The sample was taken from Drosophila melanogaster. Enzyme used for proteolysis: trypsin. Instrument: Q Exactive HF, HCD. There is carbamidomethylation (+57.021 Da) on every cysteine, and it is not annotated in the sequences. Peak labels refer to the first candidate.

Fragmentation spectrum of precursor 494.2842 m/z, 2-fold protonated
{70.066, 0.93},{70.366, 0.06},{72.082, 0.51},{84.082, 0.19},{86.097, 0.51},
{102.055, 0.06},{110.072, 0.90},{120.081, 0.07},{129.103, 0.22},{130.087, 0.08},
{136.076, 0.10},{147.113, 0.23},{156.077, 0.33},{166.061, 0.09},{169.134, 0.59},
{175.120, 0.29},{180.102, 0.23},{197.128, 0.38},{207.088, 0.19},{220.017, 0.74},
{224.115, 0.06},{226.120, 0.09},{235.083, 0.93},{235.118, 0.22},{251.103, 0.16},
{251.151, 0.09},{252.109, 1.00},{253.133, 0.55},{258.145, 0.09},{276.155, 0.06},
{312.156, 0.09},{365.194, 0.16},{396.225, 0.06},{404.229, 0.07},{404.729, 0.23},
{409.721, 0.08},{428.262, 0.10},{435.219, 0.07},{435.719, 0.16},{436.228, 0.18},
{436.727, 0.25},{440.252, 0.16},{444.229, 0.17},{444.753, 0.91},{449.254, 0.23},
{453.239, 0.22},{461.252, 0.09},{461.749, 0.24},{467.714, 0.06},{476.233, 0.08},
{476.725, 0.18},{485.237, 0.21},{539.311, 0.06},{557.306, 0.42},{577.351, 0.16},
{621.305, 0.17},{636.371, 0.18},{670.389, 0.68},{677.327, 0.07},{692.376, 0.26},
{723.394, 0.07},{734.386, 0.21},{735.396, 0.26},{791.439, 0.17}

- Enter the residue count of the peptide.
  Residues: 9.

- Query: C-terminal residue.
  H = histidine.

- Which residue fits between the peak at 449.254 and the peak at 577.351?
  Between the peaks lies a gap of 128.097, matching lysine (K), for which the residue mass is 128.095.

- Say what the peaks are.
  156.077 y1 +H; 253.133 y2 +P; 449.254 y4 +PV; 577.351 y5 +K; 692.376 y6 +D; 791.439 y7 +V; 396.225 y7^2+; 444.753 y8^2+ +P; 197.128 b2 +VP; 539.311 b5 +VDK; 636.371 b6 +P; 235.118 y2-H2O; 169.134 a2; 312.156 int. PVD; 440.252 int. PVDK; 70.066 immonium P; 72.082 immonium V; 84.082 immonium K-NH3; 110.072 immonium H

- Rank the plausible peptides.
  VPVDKPVPH (confidence 99%)

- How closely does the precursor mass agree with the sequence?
  The m/z calculates to 494.2847, so the error is -1.1 ppm.

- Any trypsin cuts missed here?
  The peptide contains none.

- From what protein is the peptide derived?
  RH73259p (Vajk1, Q9V3G8), residues 219 to 227.